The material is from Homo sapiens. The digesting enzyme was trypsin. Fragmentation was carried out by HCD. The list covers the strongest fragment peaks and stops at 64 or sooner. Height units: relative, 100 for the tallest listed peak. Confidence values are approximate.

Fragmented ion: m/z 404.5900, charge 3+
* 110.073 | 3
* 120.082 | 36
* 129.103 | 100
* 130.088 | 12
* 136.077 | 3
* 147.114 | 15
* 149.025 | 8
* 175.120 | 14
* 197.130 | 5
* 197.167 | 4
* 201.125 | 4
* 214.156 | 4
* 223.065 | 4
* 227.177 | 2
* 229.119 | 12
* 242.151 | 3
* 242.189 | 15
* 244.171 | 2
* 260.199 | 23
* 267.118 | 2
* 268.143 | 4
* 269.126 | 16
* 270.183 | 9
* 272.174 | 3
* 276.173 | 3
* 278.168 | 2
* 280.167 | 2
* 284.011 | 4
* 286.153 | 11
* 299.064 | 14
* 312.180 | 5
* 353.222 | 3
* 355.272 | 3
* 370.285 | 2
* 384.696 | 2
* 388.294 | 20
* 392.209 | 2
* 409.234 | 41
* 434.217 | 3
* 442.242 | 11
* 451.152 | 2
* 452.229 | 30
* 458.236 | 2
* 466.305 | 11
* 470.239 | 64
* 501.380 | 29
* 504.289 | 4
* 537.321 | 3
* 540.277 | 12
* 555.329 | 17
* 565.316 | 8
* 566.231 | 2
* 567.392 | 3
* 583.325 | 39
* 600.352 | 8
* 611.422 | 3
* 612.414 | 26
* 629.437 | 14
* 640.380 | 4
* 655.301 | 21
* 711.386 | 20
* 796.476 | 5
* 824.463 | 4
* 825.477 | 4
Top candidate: ERPSLQIKLK
Confidence in the match: 99%
Mods: none
Chemical formula: C54H98N16O15
Mass error: +6.9 ppm
Intensity explained: 65%
Protein's organism: Homo sapiens
Neutral mass: 1210.748 Da
Order not fixed by the main ion series: E1-R2, P3-S4
Ions assigned: 129.103 is y1-H2O; 470.239 is b4; 583.325 is b5; 452.229 is b4-H2O; 501.380 is y4; 612.414 is y5-NH3; 260.199 is y2; 711.386 is b6; 388.294 is y3; 555.329 is a5; 269.126 is b2-NH3; 242.189 is y2-H2O; 147.114 is y1; 629.437 is y5; 130.088 is y1-NH3; 286.153 is b2; 442.242 is a4; 565.316 is b5-H2O; 796.476 is a7; 201.125 is internal-SL; 824.463 is b7; 268.143 is b2-H2O; 214.156 is internal-LQ-CO; 242.151 is internal-LQ; 355.272 is internal-IKL; 370.285 is y3-H2O